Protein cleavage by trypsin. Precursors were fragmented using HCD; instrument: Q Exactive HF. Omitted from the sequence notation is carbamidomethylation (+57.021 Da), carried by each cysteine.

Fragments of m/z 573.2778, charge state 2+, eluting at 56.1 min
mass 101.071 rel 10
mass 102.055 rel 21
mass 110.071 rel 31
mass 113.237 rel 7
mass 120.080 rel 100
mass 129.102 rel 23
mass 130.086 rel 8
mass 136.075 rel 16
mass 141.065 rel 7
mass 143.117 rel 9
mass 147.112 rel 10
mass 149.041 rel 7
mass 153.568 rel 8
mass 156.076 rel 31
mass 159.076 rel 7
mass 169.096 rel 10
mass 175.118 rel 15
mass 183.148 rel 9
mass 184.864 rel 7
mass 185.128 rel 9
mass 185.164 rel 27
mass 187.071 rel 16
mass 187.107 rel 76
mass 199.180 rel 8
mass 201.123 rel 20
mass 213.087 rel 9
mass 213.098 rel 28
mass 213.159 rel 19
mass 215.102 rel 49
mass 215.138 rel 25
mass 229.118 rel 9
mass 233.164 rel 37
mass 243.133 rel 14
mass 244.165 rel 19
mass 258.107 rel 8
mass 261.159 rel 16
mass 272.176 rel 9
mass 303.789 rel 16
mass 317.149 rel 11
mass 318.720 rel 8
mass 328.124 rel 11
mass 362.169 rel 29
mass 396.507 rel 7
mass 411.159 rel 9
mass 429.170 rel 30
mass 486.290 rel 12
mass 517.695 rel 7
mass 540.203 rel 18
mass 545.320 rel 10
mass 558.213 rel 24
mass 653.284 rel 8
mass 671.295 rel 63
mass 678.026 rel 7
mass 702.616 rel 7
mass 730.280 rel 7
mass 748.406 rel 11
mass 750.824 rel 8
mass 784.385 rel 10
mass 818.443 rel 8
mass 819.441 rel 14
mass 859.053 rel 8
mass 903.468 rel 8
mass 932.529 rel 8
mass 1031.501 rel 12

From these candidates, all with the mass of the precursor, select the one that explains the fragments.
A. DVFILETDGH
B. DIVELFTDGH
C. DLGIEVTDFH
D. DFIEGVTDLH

DVFILETDGH, labeled A. Number of matched b and y ions: 9 for A, 6 for B, 2 for C and 1 for D.

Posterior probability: 0.99
Matched peaks: 156.076 y1 | 213.098 y2 | 328.124 y3 | 429.170 y4 | 558.213 y5 | 671.295 y6 | 784.385 y7 | 215.102 b2 | 362.169 b3 | 411.159 y4-18 | 540.203 y5-18 | 653.284 y6-18 | 187.107 a2 | 215.138 int. LE-28 | 233.164 int. FI-28 | 243.133 int. LE | 261.159 int. FI | 102.055 E immonium | 110.071 H immonium | 120.080 F immonium